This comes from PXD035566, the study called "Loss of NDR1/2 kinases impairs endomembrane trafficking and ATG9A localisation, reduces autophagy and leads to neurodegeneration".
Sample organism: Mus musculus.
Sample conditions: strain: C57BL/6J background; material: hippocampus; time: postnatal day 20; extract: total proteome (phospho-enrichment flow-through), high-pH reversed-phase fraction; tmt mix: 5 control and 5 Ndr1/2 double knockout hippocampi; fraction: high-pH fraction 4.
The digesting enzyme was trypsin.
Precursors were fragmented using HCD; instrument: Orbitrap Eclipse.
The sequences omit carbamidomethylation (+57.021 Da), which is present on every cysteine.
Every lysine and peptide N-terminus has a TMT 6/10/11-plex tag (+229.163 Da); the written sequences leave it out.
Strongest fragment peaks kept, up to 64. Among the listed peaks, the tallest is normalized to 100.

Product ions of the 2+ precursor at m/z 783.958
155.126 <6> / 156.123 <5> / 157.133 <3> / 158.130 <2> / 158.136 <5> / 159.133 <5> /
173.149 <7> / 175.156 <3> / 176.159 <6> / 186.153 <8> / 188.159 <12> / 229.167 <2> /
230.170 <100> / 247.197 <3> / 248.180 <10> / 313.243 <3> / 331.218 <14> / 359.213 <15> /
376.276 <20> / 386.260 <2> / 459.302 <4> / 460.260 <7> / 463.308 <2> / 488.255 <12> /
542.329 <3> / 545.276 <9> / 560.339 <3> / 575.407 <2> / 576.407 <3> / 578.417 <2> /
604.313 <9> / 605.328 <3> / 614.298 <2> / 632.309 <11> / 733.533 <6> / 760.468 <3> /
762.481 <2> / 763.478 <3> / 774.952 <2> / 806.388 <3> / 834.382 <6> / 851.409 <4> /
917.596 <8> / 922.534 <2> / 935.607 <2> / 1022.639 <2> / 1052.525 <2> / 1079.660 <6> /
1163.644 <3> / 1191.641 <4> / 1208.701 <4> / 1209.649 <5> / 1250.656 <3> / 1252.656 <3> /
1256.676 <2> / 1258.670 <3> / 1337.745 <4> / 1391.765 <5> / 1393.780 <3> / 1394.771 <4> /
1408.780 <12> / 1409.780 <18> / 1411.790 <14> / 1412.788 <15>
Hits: {"EEGSW[+15.9949]KK": "90%"}
Molecular formula: C62[13C]12H118N13[15N]3O20; Matched intensity: 54%; Protein match: Sodium/potassium-transporting ATPase subunit beta-1 (Atp1b1, P14094); Location: 8-14; Taxon: Mus musculus; Order taken from the database: none
Peak labels: 376.276: y1, 733.533: y2, 935.607: y3, 1022.639: y4, 1079.660: y5, 1208.701: y6, 359.213: b1, 488.255: b2, 545.276: b3, 632.309: b4, 834.382: b5, 1191.641: b6, 917.596: y3-H2O, 614.298: b4-H2O, 331.218: a1, 460.260: a2, 604.313: a4, 806.388: a5, 1163.644: a6, 774.952: parent-H2O^2+, 230.170: whole tag